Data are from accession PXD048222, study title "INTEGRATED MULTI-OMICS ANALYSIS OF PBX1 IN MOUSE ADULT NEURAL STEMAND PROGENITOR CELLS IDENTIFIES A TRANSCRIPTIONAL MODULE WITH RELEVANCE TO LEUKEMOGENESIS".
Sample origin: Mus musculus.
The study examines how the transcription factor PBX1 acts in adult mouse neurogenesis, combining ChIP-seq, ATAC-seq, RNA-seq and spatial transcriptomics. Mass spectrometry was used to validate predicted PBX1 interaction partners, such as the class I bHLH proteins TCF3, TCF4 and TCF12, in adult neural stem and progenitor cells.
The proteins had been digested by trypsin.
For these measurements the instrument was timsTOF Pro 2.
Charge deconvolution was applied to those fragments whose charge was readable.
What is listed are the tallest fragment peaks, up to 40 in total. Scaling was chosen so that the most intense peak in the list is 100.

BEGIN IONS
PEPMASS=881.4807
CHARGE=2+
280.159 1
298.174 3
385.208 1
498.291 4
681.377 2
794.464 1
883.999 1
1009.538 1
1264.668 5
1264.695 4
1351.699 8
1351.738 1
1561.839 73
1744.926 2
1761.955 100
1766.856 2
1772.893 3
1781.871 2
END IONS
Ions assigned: 681.377 (y5), 794.464 (y6 +I), 1009.538 (y8 +SQ), 1264.668 (y11 +PSA), 1351.699 (y12 +S), 1561.839 (y14 +PI), 298.174 (b3 +SIP), 498.291 (b5 +IS), 1761.955 (p), 385.208 (internal ISPS)
Proposed sequence: SIPISPSASQIQIQHR
Conf.: fairly confident, 90%
Mods: none | Chemical formula: C76H128N24O24 | Calculated mass: 1760.9533 Da | Mass error: -3.7 ppm | Explained intensity: 93% | Bond coverage: 7 of 15 | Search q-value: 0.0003 | Source protein: Serine/threonine-protein kinase SIK3 (Sik3, Q6P4S6) | Protein positions: 880-895 | Protein's organism: Mus musculus | Neutral mass: 1760.947 Da | Order not shown by the fragments: S1-I2, P6-A8, S9-Q10, Q12-R16